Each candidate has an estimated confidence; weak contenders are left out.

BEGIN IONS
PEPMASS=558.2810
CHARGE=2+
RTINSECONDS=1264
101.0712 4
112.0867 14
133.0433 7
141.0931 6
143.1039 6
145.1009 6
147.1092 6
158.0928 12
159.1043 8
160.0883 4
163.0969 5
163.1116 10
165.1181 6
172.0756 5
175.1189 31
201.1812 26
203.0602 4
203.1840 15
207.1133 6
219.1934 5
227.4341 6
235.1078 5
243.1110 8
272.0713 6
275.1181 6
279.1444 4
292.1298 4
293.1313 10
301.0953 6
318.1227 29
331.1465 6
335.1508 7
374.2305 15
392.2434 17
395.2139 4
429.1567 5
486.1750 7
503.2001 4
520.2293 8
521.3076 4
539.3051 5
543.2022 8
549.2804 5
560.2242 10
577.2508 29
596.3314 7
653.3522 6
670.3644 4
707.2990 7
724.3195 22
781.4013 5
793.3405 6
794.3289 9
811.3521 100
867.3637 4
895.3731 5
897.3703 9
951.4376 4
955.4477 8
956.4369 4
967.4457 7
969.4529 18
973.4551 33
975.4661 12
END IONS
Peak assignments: 175.1189 y1 +R; 335.1508 y2 +C[Carbamidomethyl]; 520.2293 y4 +GQ; 577.2508 y5 +G; 724.3195 y6 +F; 392.2434 b1 +[iTRAQ8plex]-S; 539.3051 b2 +F; 596.3314 b3 +G; 653.3522 b4 +G; 781.4013 b5 +Q; 158.0928 y1-NH3; 318.1227 y2-NH3; 503.2001 y4-NH3; 560.2242 y5-NH3; 707.2990 y6-NH3; 521.3076 b2-H2O; 549.2804 precursor-H2O^2; 101.0712 imm. Q; 112.0867 imm. R-NH3; 133.0433 imm. C(cam)
Leading candidate: [iTRAQ8plex]-SFGGQC[Carbamidomethyl]R (prob. 99%)
PTMs: an iTRAQ 8-plex tag on the N-terminus and carbamidomethylation on C6
Molecular formula: C39[13C]7H74N15[15N]O14S
Calculated mass: 1114.5496 Da
Error: -2.0 ppm
Bond coverage: 6 of 6
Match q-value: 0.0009
Protein: Complement component C7 (C7, A0A452EW20)
Residues: 160-166
Taxon: Capra hircus
Observed mass: 1114.547 Da
Stretches of unproven order: none

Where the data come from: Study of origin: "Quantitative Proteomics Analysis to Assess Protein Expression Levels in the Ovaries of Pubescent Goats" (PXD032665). The sample is from Capra hircus. Conditions of this sample: strain: Anhui white goat; material: ovary; itraq mix: prepubertal and pubertal ovaries. Proteins were subjected to digestion with trypsin. Instrument = Q Exactive HF.